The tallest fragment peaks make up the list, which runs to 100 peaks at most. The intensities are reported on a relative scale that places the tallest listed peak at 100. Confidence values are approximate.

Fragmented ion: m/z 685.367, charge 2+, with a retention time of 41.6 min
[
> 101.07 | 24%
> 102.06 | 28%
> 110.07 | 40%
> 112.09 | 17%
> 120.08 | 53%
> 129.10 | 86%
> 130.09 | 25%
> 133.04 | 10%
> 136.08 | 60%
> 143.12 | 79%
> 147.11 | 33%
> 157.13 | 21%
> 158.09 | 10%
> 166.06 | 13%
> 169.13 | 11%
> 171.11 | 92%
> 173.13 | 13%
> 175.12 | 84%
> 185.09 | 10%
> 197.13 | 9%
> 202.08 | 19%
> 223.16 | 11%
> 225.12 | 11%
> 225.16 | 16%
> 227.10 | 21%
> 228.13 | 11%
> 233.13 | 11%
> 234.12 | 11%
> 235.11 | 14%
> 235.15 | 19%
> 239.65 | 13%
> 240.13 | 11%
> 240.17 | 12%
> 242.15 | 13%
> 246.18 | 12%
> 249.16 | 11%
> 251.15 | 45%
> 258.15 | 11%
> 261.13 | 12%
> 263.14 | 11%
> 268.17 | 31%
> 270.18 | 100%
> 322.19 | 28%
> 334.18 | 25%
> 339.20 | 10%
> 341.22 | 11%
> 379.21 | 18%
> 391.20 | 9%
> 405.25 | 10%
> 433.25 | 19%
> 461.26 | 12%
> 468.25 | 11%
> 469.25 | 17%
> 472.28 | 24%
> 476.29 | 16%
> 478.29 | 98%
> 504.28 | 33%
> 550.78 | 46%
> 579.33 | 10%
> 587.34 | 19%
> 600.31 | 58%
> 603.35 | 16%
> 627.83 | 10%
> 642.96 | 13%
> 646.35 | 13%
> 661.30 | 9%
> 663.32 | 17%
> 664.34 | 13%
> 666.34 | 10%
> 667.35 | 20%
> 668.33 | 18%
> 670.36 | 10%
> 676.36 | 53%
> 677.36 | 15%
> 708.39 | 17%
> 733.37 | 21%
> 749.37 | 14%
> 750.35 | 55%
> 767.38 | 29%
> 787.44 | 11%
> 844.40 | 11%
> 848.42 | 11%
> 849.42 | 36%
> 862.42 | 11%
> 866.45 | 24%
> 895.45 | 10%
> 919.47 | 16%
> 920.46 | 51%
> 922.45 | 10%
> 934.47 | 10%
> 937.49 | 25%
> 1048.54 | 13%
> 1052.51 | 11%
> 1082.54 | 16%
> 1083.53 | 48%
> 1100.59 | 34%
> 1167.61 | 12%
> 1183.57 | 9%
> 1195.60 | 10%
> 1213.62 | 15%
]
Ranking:
1) GIVYAVSSDRFR - 0.99
Calculated mass: 1368.7150 Da
Intensity explained: 57%
Cleavages seen: 8 of 11
Neutral mass: 1368.719 Da
Order taken from the database: G1-I2, S7-D9
Annotation: immonium R-NH3 at 112.09, immonium F at 120.08, immonium Y at 136.08, a2 at 143.12, y1-NH3 at 158.09, b2 at 171.11, y1 at 175.12, internal YA at 235.11, internal VY-CO at 235.15, internal AVS-H2O at 240.13, internal AVS at 258.15, internal VY at 263.14, b3 at 270.18, y2 at 322.19, internal VYA at 334.18, a4 at 405.25, b4 at 433.25, y3-NH3 at 461.26, y8^2+ at 469.25, a5 at 476.29, y3 at 478.29, b5 at 504.28, y9^2+ at 550.78, y10^2+ at 600.31, b6 at 603.35, y5-NH3 at 663.32, precursor-H2O^2+ at 676.36, y6-H2O at 749.37, y6-NH3 at 750.35, y6 at 767.38, y7-NH3 at 849.42, y7 at 866.45, y8-H2O at 919.47, y8-NH3 at 920.46, y8 at 937.49, b10 at 1048.54, y9-H2O at 1082.54, y9-NH3 at 1083.53, a11 at 1167.61, b11 at 1195.60

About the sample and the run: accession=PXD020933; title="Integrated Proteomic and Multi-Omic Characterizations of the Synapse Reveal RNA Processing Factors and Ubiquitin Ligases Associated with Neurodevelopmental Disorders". The study's record names Homo sapiens and Mus musculus. Sample details: strain: hiPSC-derived induced neurons; material: induced neurons; time: 3 weeks; extract: postsynaptic density fraction. Digestion enzyme: trypsin. Spectra were acquired by HCD fragmentation; the instrument was Q Exactive.